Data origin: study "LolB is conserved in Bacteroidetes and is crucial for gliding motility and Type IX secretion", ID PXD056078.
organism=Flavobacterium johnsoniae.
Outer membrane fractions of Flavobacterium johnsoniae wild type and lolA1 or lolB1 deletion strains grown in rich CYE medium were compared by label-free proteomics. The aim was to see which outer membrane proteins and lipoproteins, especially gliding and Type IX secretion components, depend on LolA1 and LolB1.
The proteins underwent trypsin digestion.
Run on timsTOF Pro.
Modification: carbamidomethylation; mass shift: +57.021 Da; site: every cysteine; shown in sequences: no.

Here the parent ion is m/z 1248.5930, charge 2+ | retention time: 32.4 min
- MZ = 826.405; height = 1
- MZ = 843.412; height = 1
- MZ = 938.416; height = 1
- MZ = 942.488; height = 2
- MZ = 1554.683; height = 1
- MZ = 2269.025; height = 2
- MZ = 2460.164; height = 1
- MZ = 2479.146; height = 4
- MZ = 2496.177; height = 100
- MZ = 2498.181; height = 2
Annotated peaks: 938.416 (y8), 1554.683 (y14), 2269.025 (y21), 843.412 (b8), 942.488 (b9), 826.405 (b8-NH3)
Candidate peptides:
1. LNGTTNEIVGTDEITYTNNSPDK, 60%
2. anything else, 40%